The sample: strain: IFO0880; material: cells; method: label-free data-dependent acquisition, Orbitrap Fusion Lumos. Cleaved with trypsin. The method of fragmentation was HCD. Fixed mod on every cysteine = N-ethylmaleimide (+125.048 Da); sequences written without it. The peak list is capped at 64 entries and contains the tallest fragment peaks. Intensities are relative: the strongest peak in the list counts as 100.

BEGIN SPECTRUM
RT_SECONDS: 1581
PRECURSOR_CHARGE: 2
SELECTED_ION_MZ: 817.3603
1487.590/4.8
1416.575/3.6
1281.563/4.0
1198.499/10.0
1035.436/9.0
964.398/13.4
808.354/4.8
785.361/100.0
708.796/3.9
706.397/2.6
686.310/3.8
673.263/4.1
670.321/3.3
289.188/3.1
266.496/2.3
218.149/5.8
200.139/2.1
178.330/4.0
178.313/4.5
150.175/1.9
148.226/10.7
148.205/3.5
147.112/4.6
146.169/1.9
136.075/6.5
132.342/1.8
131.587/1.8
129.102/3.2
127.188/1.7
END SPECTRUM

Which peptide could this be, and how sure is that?
AREEAEYDAYM[+15.9949]AAK
Match confidence: confident, 99%

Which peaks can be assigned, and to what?
- y1-H2O, 129.10
- Imm-Y, 136.08
- y1, 147.11
- y2-H2O, 200.14
- y2, 218.15
- y3, 289.19
- y6, 670.32
- b11++, 673.26
- b6, 686.31
- b12++, 708.80
- y7, 785.36
- precursor-H2O++, 808.35
- b8, 964.40
- b9, 1035.44
- b10, 1198.50
- b12, 1416.58
- b13, 1487.59

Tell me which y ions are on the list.
y1, y2, y3, y6 and y7.